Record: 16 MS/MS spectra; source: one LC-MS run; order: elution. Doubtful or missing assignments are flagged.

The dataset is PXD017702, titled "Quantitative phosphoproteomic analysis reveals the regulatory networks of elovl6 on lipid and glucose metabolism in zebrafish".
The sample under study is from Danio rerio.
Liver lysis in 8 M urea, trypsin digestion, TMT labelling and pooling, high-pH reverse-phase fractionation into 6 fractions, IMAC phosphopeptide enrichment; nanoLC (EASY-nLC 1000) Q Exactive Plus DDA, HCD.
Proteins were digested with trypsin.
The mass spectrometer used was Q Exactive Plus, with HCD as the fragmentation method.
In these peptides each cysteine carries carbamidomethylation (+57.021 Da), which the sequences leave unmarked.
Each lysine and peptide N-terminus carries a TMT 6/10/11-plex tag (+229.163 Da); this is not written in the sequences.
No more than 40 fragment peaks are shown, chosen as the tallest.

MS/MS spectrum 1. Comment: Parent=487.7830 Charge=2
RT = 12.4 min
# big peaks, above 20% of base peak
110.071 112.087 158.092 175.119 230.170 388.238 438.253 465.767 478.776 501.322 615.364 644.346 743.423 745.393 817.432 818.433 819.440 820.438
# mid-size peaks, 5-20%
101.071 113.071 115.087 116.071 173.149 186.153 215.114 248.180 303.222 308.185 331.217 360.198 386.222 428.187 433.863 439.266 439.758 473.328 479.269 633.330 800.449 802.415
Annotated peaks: y1 +R (175.119), y3 +QG (360.198), y6 +GLN (644.346), b1 +T (331.217), b2 +G (388.238), b3 +L (501.322), b4 +N (615.364), b5 +Q (743.423), b6 +G (800.449), y1-NH3 (158.092), y2-NH3 (215.114), a1 (303.222), a3 (473.328), prec-H2O++ (478.776), prec-NH3++ (479.269), imm Q (101.071), imm R-NH3 (112.087), intact tag (230.170)
Likeliest peptide: TGLNQGR [confident]

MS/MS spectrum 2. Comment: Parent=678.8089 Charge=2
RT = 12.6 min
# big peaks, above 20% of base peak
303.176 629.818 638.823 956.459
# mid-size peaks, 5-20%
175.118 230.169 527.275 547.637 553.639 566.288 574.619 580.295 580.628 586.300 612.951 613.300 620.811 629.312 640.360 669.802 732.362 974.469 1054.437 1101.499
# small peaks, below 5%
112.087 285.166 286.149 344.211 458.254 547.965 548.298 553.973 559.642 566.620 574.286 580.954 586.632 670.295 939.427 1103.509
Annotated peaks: y1 +R (175.118), y2 +Q (303.176), y6 (732.362), b1 +N (344.211), b2 +N (458.254), b7 (1054.437), y2-H2O (285.166), y2-NH3 (286.149), b3-H3PO4 (527.275), b4-H3PO4 (640.360), b7-H3PO4 (956.459), prec-H3PO4++ (629.818), prec-H2O++ (669.802), prec-NH3++ (670.295), imm R-NH3 (112.087), intact tag (230.169)
Likeliest peptide: NNS(ph)LSNDQR [confident]

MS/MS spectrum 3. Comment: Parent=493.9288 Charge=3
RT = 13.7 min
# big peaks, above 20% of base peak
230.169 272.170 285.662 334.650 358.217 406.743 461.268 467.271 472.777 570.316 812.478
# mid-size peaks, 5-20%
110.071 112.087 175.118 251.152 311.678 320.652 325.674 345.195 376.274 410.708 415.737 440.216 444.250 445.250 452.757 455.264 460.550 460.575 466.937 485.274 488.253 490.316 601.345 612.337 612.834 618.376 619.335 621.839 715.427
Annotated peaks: y1 +K (376.274), y2 +N (490.316), y3 +Q (618.376), y4 +P (715.427), y4++ (358.217), y5 +P (812.478), y5++ (406.743), b1 +D (345.195), b2++ +R (251.152), b3++ +S(ph) (334.650), y3-NH3 (601.345), b3-H3PO4 (570.316), b3-H3PO4++ (285.662), prec-H3PO4+++ (461.268), prec-NH3+++ (488.253), imm R-NH3 (112.087), intact tag (230.169)
Likeliest peptide: DRS(ph)PPQNK [confident]

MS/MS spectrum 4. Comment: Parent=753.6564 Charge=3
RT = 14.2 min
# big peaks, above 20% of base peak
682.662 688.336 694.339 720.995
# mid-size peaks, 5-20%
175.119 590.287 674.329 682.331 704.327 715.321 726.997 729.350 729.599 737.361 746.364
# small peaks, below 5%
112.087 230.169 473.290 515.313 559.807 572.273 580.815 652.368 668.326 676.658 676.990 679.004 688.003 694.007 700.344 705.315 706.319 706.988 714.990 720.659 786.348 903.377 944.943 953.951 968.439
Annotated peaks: y1 +R (175.119), y5 (590.287), y6 +D (705.315), b2 +ER (515.313), b3 +H (652.368), y5-H2O (572.273), y8-H3PO4 (903.377), b7-H3PO4++ (580.815), b10-H3PO4++ (786.348), prec-H3PO4+++ (720.995), imm R-NH3 (112.087), intact tag (230.169)
Likeliest peptide: ERHPS(ph)WRS(ph)EDQGTER [fairly confident]

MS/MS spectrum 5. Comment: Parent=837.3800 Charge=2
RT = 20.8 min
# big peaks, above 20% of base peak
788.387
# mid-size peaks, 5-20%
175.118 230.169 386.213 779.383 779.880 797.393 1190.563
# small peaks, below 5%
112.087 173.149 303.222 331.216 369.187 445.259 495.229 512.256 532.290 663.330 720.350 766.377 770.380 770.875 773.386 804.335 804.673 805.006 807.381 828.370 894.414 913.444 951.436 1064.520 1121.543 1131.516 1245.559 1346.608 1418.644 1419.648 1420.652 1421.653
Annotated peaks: y1 +R (175.118), y3 +PN (386.213), b1 +T (331.216), b2 +N (445.259), b3 +S (532.290), b4 +M (663.330), b5 +G (720.350), b6 +S (807.381), b7 +S (894.414), b8 +G (951.436), b9 +L (1064.520), b10 +G (1121.543), y3-NH3 (369.187), y5-H3PO4 (512.256), y10-H3PO4 (913.444), y12-H3PO4 (1131.516), y13-H3PO4 (1245.559), b11-H3PO4 (1190.563), a1 (303.222), a6 (779.383), prec-H3PO4++ (788.387), prec-H2O++ (828.370), imm R-NH3 (112.087), intact tag (230.169)
Likeliest peptide: TNSMGSSGLGS(ph)PNR [confident]

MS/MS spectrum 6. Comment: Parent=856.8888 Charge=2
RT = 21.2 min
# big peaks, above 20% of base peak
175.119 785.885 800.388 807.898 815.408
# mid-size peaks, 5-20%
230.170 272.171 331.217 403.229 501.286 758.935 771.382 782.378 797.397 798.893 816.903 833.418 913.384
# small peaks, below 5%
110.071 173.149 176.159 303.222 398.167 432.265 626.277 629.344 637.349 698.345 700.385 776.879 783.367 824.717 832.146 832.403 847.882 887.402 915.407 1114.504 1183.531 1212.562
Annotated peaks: y1 +R (175.119), y3 +LD (403.229), y7 (800.388), y8 +D (915.407), y10 +QA (1114.504), b1 +T (331.217), b2 +T (432.265), b6 (913.384), y7-H2O (782.378), y7-NH3 (783.367), y11-H3PO4 (1183.531), b3-H3PO4 (501.286), b4-H3PO4 (629.344), b5-H3PO4 (700.385), b6-H3PO4 (815.408), b10-H3PO4 (1212.562), a1 (303.222), prec-H3PO4++ (807.898), prec-H2O++ (847.882), internal DPGQ (398.167), internal PGQDLD (626.277), intact tag (230.170)
Likeliest peptide: TTS(ph)QADPGQDLDR [confident]

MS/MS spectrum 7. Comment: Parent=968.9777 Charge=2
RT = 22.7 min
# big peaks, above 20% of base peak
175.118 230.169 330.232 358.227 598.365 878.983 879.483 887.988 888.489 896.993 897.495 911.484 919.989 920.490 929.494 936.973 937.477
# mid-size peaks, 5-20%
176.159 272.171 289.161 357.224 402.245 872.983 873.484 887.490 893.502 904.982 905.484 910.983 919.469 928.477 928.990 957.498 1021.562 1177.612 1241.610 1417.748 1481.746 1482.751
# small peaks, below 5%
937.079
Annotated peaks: y1 +R (175.118), y2 +N (289.161), y3 +L (402.245), y5 +PV (598.365), b1 +Q (358.227), b7 (957.498), y14-H3PO4 (1481.746), b7-CH4SO (893.502), b8-CH4SO (1021.562), b10-H3PO4 (1241.610), a1 (330.232), prec-H3PO4++ (919.989), prec-CH4SO++ (936.973), intact tag (230.169), prec-H3PO4++ isotope (920.490), prec-CH4SO++ isotope (937.477), y14-H3PO4 isotope (1482.751)
Likeliest peptide: QPM(ox)GQAVQSS(ph)PVLNR [leaning]; alternatively QPM(ox)GQAVQS(ph)SPVLNR [doubtful]
Localization is not certain.

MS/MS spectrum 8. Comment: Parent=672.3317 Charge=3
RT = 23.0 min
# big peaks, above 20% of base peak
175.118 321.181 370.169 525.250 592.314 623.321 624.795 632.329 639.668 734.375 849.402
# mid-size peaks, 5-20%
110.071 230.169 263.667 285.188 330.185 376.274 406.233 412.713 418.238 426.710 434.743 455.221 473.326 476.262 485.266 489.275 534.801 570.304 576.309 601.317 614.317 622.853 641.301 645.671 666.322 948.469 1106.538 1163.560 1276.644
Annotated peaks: y1 +R (175.118), y4 +GSV (418.238), y5 +A (489.275), y6 +S (576.309), y8 +TG (734.375), y9 +D (849.402), y10 +V (948.469), y12 +GT (1106.538), y13 +G (1163.560), y14 +L (1276.644), b4++ (370.169), b5++ +L (426.710), b6++ +G (455.221), b10++ (641.301), b3-H3PO4++ (263.667), b4-H3PO4++ (321.181), b6-H3PO4++ (406.233), b7-H3PO4++ (434.743), b8-H3PO4++ (485.266), b8-H2O++ (525.250), b9-H3PO4++ (534.801), b10-H3PO4++ (592.314), prec-H3PO4+++ (639.668), prec-H2O+++ (666.322), intact tag (230.169)
Likeliest peptide: RAS(ph)DLGGTVDTGSAGSVR [confident]

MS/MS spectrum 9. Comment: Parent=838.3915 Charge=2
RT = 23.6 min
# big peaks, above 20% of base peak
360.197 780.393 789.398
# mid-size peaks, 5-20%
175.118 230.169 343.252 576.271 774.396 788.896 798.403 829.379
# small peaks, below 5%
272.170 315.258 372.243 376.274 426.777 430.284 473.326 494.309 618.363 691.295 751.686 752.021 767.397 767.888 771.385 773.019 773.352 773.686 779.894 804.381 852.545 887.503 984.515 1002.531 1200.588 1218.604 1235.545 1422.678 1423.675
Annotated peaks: y1 +R (175.118), y3 +QG (360.197), y5 +TD (576.271), y6 +D (691.295), y7 +I (804.381), b1 +L (343.252), b2 +S (430.284), b4 +ST (618.363), y12-H3PO4 (1235.545), b7-H3PO4 (887.503), b8-H3PO4 (1002.531), b10-H3PO4 (1218.604), a1 (315.258), prec-H3PO4++ (789.398), prec-H2O++ (829.379), intact tag (230.169)
Likeliest peptide: LSSTS(ph)SIDTDQGR [tentative]; alternatively LSSTSS(ph)IDTDQGR [tentative]
Localization is not certain.

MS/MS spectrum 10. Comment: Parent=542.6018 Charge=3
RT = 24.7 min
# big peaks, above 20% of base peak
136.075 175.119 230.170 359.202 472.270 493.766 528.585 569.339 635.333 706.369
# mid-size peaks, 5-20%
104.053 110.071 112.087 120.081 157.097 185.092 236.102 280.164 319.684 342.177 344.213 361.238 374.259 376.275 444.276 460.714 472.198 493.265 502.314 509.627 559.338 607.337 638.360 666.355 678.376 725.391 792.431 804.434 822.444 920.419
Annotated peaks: y1 +R (175.119), y3 +PS (359.202), y5 +PI (569.339), y8 +PSS(ph) (920.419), y8++ (460.714), b1 +N (344.213), b2 +Q (472.270), b3 +Y (635.333), b4 +A (706.369), y3-NH3 (342.177), y6-H3PO4 (638.360), y6-H3PO4++ (319.684), y7-H3PO4 (725.391), y8-H3PO4 (822.444), a2 (444.276), a3 (607.337), a4 (678.376), internal PS-CO (157.097), internal PS (185.092), imm R-NH3 (112.087), imm Y (136.075), intact tag (230.170)
Likeliest peptide: NQYAPSS(ph)PIPSR [confident]

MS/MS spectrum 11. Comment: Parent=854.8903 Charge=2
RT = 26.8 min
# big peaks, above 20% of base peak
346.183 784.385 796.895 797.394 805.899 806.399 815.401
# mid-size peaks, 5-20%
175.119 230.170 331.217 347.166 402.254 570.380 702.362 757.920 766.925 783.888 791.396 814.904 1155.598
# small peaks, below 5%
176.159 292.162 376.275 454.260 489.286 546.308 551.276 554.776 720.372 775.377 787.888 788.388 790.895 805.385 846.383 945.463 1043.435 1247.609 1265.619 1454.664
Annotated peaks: y1 +R (175.119), y3 +GN (346.183), b1 +T (331.217), b2 +A (402.254), b3 +S (489.286), b4 +G (546.308), b6 +SS (720.372), b6-H2O (702.362), b11-H3PO4 (1265.619), prec-H3PO4++ (805.899), prec-NH3++ (846.383), intact tag (230.170), prec-H3PO4++ isotope (806.399)
Likeliest peptide: TASGSSITS(ph)FDGNR [tentative]; alternatively TASGSSIT(ph)SFDGNR [doubtful]; alternatively TASGS(ph)SITSFDGNR [doubtful]; alternatively TASGSS(ph)ITSFDGNR [doubtful]
Localization is not certain.

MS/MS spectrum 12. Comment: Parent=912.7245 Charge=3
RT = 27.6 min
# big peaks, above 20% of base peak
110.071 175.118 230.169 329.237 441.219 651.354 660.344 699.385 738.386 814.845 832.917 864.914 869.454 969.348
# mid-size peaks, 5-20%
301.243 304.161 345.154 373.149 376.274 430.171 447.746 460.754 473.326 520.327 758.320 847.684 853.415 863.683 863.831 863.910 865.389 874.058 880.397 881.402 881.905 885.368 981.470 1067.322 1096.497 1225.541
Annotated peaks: y1 +R (175.118), y2 +E (304.161), y3 +H (441.219), y5 +PL (651.354), y6 +S (738.386), y7 +D (853.415), y8 +Q (981.470), y9 +D (1096.497), y10 +E (1225.541), y15++ (885.368), b1 +V (329.237), b5 (699.385), b6 +T(ph) (880.397), b7-H3PO4 (869.454), a1 (301.243), imm H (110.071), intact tag (230.169)
Likeliest peptide: VPTGDT(ph)SPCGTEEDQDSPLHER [leaning]; alternatively VPTGDTS(ph)PCGTEEDQDSPLHER [doubtful]
Localization is not certain.

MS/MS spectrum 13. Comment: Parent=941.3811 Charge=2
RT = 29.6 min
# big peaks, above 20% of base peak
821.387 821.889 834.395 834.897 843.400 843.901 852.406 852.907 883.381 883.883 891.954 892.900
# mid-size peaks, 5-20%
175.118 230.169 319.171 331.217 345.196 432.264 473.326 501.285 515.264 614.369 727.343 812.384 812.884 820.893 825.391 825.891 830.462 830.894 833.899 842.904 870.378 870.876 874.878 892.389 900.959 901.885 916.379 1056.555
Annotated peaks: y1 +R (175.118), y3 +GS (319.171), y8 (916.379), b1 +T (331.217), b2 +T (432.264), b3-H3PO4 (501.285), b4-H3PO4 (614.369), prec-H3PO4++ (892.389), intact tag (230.169)
Likeliest peptide: TTS(ph)LSS(ph)SYSMEGSR [tentative]; alternatively TTS(ph)LS(ph)SSYSMEGSR [doubtful]; alternatively TTSLS(ph)S(ph)SYSMEGSR [doubtful]
Localization is not certain.

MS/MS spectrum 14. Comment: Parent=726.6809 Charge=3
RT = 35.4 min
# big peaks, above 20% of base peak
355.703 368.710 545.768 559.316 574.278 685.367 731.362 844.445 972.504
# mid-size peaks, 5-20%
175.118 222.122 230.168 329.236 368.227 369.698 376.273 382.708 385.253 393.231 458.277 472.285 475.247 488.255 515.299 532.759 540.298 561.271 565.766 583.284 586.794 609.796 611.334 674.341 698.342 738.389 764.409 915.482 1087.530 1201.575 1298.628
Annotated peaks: y1 +R (175.118), y3 +PL (385.253), y4 +S (472.285), y5 +S (559.316), y6 +D (674.341), y7 +G (731.362), y8 +L (844.445), y9 +A (915.482), y10 +G (972.504), y11 +D (1087.530), y12 +N (1201.575), y13 +P (1298.628), y14++ +P (698.342), b1 +V (329.236), b2 +E (458.277), b3 +G (515.299), y3-NH3 (368.227), b5-H3PO4 (685.367), intact tag (230.168)
Likeliest peptide: VEGTS(ph)PPNDGALGDSSPLR [leaning]; alternatively VEGT(ph)SPPNDGALGDSSPLR [doubtful]
Localization is not certain.

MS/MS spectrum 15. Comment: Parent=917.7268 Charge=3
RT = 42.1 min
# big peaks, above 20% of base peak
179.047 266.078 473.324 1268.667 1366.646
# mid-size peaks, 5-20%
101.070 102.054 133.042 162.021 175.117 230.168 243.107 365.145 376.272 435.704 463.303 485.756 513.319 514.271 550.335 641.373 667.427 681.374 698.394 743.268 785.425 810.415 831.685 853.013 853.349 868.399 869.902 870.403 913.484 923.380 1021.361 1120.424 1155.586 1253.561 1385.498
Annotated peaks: y1 +C (179.047), y2 +S (266.078), y3 +V (365.145), y12 (1385.498), b10 (1253.561), b11 +L (1366.646), b3-H3PO4 (513.319), b4-H3PO4 (641.373), b5-H3PO4 (698.394), b6-H3PO4 (785.425), b7-H3PO4 (913.484), b10-H3PO4 (1155.586), b11-H3PO4 (1268.667), internal QGG (243.107), imm Q (101.070), imm E (102.054), imm C(cam) (133.042), intact tag (230.168)
Likeliest peptide: TLS(ph)QGSQGGQLPPS(ph)PSNTMEVSC [tentative]; alternatively T(ph)LSQGSQGGQLPPS(ph)PSNTMEVSC [doubtful]; alternatively TLS(ph)QGSQGGQLPPSPS(ph)NTMEVSC [doubtful]; alternatively TLSQGS(ph)QGGQLPPS(ph)PSNTMEVSC [doubtful]
Localization is not certain.

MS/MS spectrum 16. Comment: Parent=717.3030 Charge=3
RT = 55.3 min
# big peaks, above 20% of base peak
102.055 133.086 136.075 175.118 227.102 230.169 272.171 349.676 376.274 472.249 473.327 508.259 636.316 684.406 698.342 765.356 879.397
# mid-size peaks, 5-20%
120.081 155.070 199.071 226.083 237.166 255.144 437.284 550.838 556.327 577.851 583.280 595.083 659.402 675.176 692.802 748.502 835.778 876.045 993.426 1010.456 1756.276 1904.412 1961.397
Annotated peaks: y1 +R (175.118), y2 +P (272.171), y4 +AE (472.249), y6 +PE (698.342), y6++ (349.676), b2 +DY (508.259), b3 +Q (636.316), b4 +E (765.356), b5 +N (879.397), y2-NH3 (255.144), y5-H2O (583.280), y9-H3PO4 (1010.456), internal PE (227.102), imm E (102.055), imm Y (136.075), intact tag (230.169)
Likeliest peptide: DYQENYQS(ph)DPEAEPR [leaning]; alternatively DYQENY(ph)QSDPEAEPR [doubtful]
Localization is not certain.